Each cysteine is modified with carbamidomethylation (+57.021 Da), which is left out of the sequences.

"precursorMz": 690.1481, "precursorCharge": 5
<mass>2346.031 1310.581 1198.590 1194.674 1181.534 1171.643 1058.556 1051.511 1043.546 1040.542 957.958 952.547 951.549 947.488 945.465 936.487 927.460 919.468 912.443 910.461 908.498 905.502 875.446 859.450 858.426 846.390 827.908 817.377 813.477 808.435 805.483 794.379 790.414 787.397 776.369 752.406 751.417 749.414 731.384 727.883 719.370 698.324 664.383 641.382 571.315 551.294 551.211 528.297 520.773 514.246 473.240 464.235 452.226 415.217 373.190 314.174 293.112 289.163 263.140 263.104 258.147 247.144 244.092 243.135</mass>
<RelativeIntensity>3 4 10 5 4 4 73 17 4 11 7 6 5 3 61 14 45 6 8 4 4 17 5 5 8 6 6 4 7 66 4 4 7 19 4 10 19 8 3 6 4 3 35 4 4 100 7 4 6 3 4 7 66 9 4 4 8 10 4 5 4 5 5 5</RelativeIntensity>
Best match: KPPTFTDASIIATELLNSGYEFDQGSIVYNR (99%)
Elemental formula: C155H236N38O51
Calculated mass: 3445.7042 Da
Error: -0.0 ppm
Explained intensity: 79%
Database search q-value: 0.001
From protein: ATP synthase subunit gamma (atp5f1c, A0A8M1P526)
Species: Danio rerio
Precursor neutral mass: 3445.704 Da
Ion assignments: 243.135 (internal-EL); 244.092 (internal-DQ); 258.147 (internal-GSI); 263.104 (internal-FD); 263.140 (internal-VY); 289.163 (y(2)); 293.112 (internal-YE); 415.217 (internal-IATE); 452.226 (y(3)); 464.235 (b(9)-H2O 2+); 473.240 (b(9) 2+); 520.773 (b(10)-H2O 2+); 551.294 (y(4)); 571.315 (b(5)); 664.383 (y(5)); 727.883 (b(14)-H2O 2+); 751.417 (y(6)); 787.397 (b(7)); 790.414 (y(7)-H2O); 808.435 (y(7)); 858.426 (b(8)); 919.468 (y(8)-NH3); 927.460 (b(9)-H2O); 936.487 (y(8)); 945.465 (b(9)); 1040.542 (b(10)-H2O); 1051.511 (y(9)); 1058.556 (b(10)); 1171.643 (b(11)); 1198.590 (y(10)); 1310.581 (y(11)-NH3)

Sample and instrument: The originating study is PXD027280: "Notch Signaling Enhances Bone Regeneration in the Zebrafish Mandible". organism=Danio rerio. The study asks how Notch signaling affects bone regeneration after mandibular injury in zebrafish, using pharmacological Notch inhibition and conditional transgenic Notch stimulation. Proteomics of the regenerating mandible tissue was used to examine how Notch shapes the metabolic landscape of the callus. Recorded for this sample: material: regenerating mandible tissue. Enzymatic digestion was performed using trypsin. MS/MS acquired on Q Exactive HF. The software merged each recognised isotope cluster into one peak at charge 1.